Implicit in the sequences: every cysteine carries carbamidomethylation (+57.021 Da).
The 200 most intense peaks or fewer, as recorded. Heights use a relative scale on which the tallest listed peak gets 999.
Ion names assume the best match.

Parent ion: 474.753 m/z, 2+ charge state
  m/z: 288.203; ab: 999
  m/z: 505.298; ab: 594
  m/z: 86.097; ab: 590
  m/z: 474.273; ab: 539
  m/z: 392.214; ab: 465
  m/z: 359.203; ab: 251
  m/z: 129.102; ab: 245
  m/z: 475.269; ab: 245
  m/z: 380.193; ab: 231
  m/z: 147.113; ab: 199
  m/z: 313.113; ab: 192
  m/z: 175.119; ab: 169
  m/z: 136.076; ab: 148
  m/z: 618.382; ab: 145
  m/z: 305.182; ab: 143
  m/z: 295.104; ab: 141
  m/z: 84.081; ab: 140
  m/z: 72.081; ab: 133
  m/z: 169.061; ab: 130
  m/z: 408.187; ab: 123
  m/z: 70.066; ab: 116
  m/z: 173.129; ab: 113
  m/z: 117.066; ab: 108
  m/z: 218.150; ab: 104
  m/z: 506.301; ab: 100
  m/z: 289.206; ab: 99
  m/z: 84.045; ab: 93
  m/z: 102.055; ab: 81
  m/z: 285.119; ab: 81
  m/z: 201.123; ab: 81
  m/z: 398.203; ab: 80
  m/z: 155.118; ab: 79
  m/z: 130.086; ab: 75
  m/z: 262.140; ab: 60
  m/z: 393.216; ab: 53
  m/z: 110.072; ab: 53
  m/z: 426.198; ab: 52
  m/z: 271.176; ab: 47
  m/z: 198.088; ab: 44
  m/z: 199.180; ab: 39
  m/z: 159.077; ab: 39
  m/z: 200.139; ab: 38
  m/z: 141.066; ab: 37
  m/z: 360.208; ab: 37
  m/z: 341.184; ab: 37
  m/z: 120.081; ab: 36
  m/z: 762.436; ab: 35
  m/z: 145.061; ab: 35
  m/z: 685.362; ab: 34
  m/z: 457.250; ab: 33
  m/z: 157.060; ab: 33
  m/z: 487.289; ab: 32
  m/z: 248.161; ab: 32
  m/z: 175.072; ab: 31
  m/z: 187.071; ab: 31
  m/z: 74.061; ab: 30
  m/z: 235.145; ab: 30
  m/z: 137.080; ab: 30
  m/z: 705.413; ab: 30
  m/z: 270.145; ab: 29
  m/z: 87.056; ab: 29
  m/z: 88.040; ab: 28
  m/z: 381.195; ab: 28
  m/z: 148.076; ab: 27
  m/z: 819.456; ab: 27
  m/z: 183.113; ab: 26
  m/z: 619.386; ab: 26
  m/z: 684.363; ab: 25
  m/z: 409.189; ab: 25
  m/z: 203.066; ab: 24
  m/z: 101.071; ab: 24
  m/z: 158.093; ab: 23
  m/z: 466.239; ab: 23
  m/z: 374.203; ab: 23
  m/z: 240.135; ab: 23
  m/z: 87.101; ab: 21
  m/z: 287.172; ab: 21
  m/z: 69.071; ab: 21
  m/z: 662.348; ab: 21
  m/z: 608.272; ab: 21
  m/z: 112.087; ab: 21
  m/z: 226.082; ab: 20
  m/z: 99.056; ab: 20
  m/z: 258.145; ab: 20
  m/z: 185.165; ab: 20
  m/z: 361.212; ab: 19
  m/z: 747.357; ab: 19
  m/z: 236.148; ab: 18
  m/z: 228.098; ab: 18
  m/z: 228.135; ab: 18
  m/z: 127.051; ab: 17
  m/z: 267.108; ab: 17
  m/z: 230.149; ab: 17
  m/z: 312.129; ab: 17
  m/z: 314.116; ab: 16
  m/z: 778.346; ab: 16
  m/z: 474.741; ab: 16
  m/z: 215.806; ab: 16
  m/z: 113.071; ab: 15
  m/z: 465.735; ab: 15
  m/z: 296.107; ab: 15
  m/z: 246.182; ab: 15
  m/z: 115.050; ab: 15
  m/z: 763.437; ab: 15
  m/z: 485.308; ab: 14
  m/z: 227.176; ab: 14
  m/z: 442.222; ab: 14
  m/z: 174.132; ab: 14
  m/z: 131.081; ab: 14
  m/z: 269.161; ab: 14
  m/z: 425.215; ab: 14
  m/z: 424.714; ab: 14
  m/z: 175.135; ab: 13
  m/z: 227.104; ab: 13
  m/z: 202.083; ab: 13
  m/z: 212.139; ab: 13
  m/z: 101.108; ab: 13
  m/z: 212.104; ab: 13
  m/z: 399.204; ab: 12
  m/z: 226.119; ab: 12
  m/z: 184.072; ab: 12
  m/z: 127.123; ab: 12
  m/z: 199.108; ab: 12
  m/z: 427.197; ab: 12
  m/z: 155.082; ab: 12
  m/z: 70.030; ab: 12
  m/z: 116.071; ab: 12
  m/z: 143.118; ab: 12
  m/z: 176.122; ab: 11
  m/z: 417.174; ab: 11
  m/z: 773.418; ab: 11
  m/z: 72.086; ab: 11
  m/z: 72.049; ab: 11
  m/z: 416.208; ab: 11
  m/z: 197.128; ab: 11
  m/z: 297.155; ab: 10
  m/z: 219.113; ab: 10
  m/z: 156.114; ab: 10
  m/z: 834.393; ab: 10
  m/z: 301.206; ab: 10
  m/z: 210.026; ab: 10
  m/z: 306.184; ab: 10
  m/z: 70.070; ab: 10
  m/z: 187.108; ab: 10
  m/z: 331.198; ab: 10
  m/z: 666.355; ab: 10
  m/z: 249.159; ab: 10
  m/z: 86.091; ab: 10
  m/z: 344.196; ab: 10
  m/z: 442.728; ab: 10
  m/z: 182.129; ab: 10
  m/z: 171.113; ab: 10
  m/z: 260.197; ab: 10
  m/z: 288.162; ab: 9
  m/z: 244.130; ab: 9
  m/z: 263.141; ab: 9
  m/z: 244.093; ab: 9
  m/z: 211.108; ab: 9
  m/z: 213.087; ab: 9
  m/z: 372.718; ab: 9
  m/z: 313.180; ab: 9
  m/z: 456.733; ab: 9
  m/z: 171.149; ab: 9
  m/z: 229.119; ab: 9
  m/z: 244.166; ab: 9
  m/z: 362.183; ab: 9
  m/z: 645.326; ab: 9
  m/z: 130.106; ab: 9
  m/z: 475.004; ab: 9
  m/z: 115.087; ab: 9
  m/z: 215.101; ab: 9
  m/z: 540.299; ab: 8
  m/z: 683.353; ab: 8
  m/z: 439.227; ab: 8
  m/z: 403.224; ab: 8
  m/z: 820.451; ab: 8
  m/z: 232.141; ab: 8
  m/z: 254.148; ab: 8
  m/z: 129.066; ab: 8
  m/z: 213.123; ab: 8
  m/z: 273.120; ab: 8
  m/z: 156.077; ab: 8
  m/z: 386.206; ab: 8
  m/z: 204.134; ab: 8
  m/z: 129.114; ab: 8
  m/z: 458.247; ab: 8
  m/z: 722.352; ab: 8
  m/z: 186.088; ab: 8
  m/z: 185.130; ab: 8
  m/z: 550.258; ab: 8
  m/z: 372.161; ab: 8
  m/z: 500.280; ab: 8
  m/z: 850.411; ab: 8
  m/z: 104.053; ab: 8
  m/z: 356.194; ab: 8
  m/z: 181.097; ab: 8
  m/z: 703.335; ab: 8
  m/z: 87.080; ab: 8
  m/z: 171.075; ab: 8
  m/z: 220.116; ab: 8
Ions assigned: {"147.113": "y1", "218.150": "y2", "305.182": "y3", "392.214": "y4", "505.298": "y5", "618.382": "y6", "705.413": "y7", "762.436": "y8", "819.456": "y9", "187.071": "b2", "244.093": "b3", "129.102": "y1-H2O", "130.086": "y1-NH3", "200.139": "y2-H2O", "201.123": "y2-NH3", "287.172": "y3-H2O", "374.203": "y4-H2O", "487.289": "y5-H2O", "372.718": "y8-H2O^2+", "169.061": "b2-H2O", "226.082": "b3-H2O", "313.113": "b4-H2O", "426.198": "b5-H2O", "102.055": "a1", "159.077": "a2", "466.239": "p-NH3^2+", "87.056": "internal-GG-CO", "115.050": "internal-GG", "117.066": "internal-GS-CO", "127.051": "internal-GS-H2O", "145.061": "internal-GS", "157.060": "internal-SS-H2O", "175.072": "internal-SS", "184.072": "internal-GGS-H2O", "199.180": "internal-II-CO", "202.083": "internal-GGS", "227.176": "internal-II", "240.135": "internal-GSI-H2O", "258.145": "internal-GSI", "84.045": "immonium E-H2O", "84.081": "immonium K-NH3", "86.097": "immonium L/I", "101.108": "immonium K", "87.101": "immonium L/I iso1", "130.106": "y1-H2O iso1", "306.184": "y3 iso1", "314.116": "b4-H2O iso1", "393.216": "y4 iso1", "427.197": "b5-H2O iso1", "506.301": "y5 iso1", "619.386": "y6 iso1", "763.437": "y8 iso1"}
Likeliest peptide: EGGSIISSAK, probability 0.99
Mods: none; Formula: C39H69N11O16; Calculated mass: 947.4924 Da; Cleavages seen: 9 of 9; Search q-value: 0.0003; Measured neutral mass: 947.491 Da; Order not fixed by the main ion series: none

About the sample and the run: The sample analysed here came from Segatella baroniae B14. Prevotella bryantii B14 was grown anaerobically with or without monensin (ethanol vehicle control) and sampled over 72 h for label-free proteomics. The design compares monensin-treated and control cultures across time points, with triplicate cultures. Conditions of this sample: strain: B14; material: cells; medium: M2-B. Digestion protease: trypsin. Spectra from Q Exactive HF, fragmentation method HCD.